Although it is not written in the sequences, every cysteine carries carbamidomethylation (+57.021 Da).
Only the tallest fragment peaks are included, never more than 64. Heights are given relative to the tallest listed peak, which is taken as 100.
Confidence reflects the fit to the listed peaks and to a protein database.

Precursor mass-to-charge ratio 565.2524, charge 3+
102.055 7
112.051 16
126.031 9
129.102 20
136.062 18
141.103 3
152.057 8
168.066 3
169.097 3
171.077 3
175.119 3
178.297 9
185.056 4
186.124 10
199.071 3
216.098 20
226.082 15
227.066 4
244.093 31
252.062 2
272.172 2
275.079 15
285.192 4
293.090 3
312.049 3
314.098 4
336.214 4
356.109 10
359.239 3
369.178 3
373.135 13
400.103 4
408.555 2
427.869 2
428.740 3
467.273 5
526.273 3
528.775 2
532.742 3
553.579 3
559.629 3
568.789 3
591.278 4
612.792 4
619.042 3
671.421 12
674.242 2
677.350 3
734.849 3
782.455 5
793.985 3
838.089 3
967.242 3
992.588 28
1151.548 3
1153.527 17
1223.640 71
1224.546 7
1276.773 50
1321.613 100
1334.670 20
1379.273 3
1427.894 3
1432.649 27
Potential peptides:
* NEEPAAEDS[Phospho]PSKLAR - 99%
Modified residues: phosphorylation on S9
Elemental formula: C66H109N20O30P
Calculated mass: 1692.7356 Da
Precursor mass error: -0.1 ppm
Backbone bonds with an ion: 6 of 14
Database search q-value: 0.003
Source protein: Uncharacterized protein (A0A913X9C8)
Location: 49-63
Protein's organism: Exaiptasia diaphana
Ions assigned: {"102.055": "immonium E", "141.103": "PA-CO internal", "169.097": "PA internal", "175.119": "y_1", "216.098": "a_2", "226.082": "b_2-H2O", "227.066": "b_2-NH3", "244.093": "b_2", "336.214": "y_6 2+", "356.109": "b_3-NH3", "359.239": "y_3", "369.178": "EPAA internal", "373.135": "b_3", "532.742": "y_9-H2O 2+", "671.421": "y_6", "1153.527": "y_10", "1223.640": "y_12-H3PO4", "1321.613": "y_12", "1432.649": "y_13-H2O"}

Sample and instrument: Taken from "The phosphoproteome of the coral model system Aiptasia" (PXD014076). Material from Exaiptasia diaphana was analysed. Urea lysis, FASP trypsin/Lys-C digestion, high pH reversed-phase fractionation, TiO2 phosphopeptide enrichment, nanoLC on C18 with Q Exactive HF (DDA) or Orbitrap Fusion Lumos (DIA). Sample conditions: material: whole anemones; extract: TiO2 phosphopeptide enrichment after high pH fractionation. The digest was prepared with trypsin. Peaks come from MaxQuant's processed lists, in which most multiply charged fragments are given as 1+.